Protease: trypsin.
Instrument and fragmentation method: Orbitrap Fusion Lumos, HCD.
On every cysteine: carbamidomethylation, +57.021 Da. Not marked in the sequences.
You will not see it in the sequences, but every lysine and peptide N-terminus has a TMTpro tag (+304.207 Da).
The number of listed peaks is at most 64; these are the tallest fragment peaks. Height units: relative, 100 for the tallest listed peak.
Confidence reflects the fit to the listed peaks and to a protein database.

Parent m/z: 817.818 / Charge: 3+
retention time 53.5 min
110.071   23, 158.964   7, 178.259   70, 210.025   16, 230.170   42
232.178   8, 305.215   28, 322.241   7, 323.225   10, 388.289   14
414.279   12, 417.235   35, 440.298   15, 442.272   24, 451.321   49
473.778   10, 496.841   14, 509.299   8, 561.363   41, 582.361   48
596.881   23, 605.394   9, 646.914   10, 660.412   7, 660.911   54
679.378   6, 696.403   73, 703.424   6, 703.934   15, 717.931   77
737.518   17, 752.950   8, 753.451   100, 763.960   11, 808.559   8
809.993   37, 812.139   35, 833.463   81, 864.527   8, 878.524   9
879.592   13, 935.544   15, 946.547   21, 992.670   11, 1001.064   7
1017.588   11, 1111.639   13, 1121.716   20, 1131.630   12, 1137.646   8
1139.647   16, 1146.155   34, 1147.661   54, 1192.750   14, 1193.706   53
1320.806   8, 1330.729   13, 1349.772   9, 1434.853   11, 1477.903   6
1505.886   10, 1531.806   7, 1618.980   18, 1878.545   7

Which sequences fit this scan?
1) KAALEAQNALHNMK (confidence 99%)

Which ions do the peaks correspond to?
451.321	y1
582.361	y2
696.403	y3
833.463	y4
417.235	y4^2
946.547	y5
473.778	y5^2
1017.588	y6
509.299	y6^2
1131.630	y7
1330.729	y9
737.518	b1
808.559	b2
879.592	b3
440.298	b3^2
992.670	b4
496.841	b4^2
1121.716	b5
561.363	b5^2
1192.750	b6
596.881	b6^2
1320.806	b7
660.911	b7^2
1434.853	b8
717.931	b8^2
1505.886	b9
753.451	b9^2
1618.980	b10
809.993	b10^2
878.524	b11^2
935.544	b12^2
1001.064	b13^2
679.378	y3-NH3
1477.903	a9
812.139	p-NH3^3
110.071	imm H
305.215	whole tag

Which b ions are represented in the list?
b1, b2, b3, b4, b5, b6, b7, b8, b9, b10, b11, b12 and b13.

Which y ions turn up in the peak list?
y1, y2, y3, y4, y5, y6, y7 and y9.